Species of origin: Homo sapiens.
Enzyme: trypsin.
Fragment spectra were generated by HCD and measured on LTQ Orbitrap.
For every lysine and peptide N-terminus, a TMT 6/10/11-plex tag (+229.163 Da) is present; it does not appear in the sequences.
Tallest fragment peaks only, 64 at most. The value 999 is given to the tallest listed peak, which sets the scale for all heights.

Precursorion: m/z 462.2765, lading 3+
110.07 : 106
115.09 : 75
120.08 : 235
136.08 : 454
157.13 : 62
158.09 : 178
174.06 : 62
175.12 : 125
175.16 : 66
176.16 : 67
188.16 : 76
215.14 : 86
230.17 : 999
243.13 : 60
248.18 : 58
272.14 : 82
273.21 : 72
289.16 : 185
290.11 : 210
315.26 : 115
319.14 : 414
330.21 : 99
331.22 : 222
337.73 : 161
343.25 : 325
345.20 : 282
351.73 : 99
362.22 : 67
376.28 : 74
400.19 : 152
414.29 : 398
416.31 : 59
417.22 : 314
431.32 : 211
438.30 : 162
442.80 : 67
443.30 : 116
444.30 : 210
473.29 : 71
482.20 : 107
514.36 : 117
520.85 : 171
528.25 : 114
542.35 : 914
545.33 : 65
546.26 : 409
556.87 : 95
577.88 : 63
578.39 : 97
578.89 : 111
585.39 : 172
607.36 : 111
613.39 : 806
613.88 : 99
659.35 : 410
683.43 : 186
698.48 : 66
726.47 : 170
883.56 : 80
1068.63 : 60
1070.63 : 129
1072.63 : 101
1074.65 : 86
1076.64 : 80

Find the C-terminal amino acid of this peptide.
R (arginine).

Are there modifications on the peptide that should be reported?
None to report.

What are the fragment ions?
m/z 175.12: y_1 +R
m/z 289.16: y_3 +GG
m/z 417.22: y_4 +Q
m/z 546.26: y_5 +E
m/z 659.35: y_6 +L
m/z 343.25: b_1 +L
m/z 414.29: b_2 +A
m/z 542.35: b_3 +Q
m/z 613.39: b_4 +A
m/z 726.47: b_5 +L
m/z 158.09: y_1-NH3
m/z 272.14: y_3-NH3
m/z 400.19: y_4-NH3
m/z 528.25: y_5-H2O
m/z 315.26: a_1
m/z 514.36: a_3
m/z 585.39: a_4
m/z 698.48: a_5
m/z 215.14: internal LE-CO
m/z 243.13: internal LE
m/z 230.17: cleaved tag

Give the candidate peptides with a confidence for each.
LAQALLEQGGR - very high, 99%

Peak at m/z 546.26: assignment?
It is y_5 at m/z 546.26: the last 5 residues (EQGGR), charge 1+.

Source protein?
Ankyrin repeat and LEM domain-containing protein 2 (ANKLE2, Q86XL3), residues 106 to 116.